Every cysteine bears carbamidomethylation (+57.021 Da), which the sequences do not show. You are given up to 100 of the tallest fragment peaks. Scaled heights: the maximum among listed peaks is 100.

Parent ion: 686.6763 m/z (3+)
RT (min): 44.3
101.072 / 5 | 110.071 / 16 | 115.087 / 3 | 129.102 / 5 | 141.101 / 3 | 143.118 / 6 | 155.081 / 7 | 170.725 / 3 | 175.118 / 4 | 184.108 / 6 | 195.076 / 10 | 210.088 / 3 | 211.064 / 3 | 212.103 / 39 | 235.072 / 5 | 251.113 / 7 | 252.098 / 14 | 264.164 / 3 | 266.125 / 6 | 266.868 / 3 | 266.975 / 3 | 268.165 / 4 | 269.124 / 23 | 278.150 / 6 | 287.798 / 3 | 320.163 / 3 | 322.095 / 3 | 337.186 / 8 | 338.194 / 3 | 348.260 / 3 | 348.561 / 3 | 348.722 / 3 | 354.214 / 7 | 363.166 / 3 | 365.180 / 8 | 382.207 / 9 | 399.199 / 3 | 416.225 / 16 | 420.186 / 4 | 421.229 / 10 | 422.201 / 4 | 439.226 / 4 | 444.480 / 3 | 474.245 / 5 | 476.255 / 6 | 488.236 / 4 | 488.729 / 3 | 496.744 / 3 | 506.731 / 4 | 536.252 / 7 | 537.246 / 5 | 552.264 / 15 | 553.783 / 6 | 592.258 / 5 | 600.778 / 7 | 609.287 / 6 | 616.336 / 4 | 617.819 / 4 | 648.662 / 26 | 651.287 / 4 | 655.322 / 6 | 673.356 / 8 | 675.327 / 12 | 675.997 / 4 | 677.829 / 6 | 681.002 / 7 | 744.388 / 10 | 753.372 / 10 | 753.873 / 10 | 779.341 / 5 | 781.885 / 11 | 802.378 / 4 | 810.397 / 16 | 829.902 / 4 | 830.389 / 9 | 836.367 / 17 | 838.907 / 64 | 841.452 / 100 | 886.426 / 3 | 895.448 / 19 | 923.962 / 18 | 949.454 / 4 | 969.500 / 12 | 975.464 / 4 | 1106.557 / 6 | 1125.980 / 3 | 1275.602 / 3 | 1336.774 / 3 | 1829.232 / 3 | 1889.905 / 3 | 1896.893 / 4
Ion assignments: 175.12 y1+, 416.23 y4+, 616.34 y6+, 673.36 y7+, 337.19 y7++, 744.39 y8+, 841.45 y9+, 421.23 y9++, 969.50 y10+, 1106.56 y11+, 553.78 y11++, 617.82 y13++, 753.37 y16++, 781.89 y17++, 810.40 y18++, 838.91 y19++, 895.45 y20++, 923.96 y21++, 648.66 y22+++, 212.10 b2+, 269.12 b3+, 382.21 b4+, 439.23 b5+, 609.29 b14++, 399.20 y4-NH3+, 476.26 y10-H2O++, 829.90 y19-H2O++, 830.39 y19-NH3++, 195.08 b2-NH3+, 251.11 b3-H2O+, 252.10 b3-NH3+, 365.18 b4-NH3+, 422.20 b5-NH3+, 536.25 b7-NH3+, 600.78 b14-NH3++, 184.11 a2+, 354.21 a4+, 681.00 parent-NH3+++, 155.08 int. PG, 266.13 int. HQ, 268.17 int. PGL, 101.07 imm(Q), 110.07 imm(H), 753.87 y16++ 13C
Candidates, best first: {"NPGLGGGPSSGAHQPAGSLPSGR": "99%"}
Elemental formula: C85H136N30O30 | Calculated mass: 2057.0039 Da | Precursor mass error: +1.6 ppm | Matched intensity: 74% | Bonds covered: 16 of 22 | Residues the ladder does not order: P8-S10, G11-A12, S18-L19, P20-G22

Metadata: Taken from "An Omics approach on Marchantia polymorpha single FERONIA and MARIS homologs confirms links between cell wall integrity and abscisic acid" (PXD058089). The material is from Marchantia polymorpha. The sample: run type: fraction series; material: thallus with rhizoids; pooled conditions: Tak-1, Tak-2, Mpfer-1, Mpmri-1; extract: strong cation exchange fractionation; fraction: SCX fraction 8. Proteins were cut into peptides with trypsin. Instrument: Q Exactive Plus; fragmentation: HCD.